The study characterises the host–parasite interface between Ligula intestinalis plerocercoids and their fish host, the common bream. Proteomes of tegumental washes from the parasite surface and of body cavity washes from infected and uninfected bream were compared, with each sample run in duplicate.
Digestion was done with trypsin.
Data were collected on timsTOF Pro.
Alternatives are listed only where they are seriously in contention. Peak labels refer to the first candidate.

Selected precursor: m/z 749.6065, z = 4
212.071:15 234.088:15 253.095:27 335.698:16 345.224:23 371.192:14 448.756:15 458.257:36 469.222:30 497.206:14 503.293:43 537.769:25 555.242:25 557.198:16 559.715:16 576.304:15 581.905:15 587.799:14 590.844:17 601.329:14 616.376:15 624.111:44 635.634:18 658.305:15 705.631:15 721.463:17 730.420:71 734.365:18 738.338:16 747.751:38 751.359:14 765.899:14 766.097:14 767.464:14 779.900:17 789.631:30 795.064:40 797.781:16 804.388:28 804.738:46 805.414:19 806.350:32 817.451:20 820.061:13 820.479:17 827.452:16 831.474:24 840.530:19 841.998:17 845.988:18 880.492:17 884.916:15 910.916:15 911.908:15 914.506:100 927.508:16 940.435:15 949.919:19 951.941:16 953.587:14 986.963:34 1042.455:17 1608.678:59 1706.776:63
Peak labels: 914.506 is y9; 730.420 is y7; 1608.678 is b13; 503.293 is y5; 253.095 is b2; 537.769 is y10(2+); 345.224 is y3; 817.451 is y8; 910.916 is b15(2+); 616.376 is y6
Putative IDs:
1. HN[Deamidated]HGFMWNEHLGFVLTC[Carbamidomethyl]PSNLGTGLR (prob. 0.60)
2. HNHGFMWN[Deamidated]EHLGFVLTC[Carbamidomethyl]PSNLGTGLR (prob. 0.20)
The site of the modification is ambiguous.
Observed mass: 2994.397 Da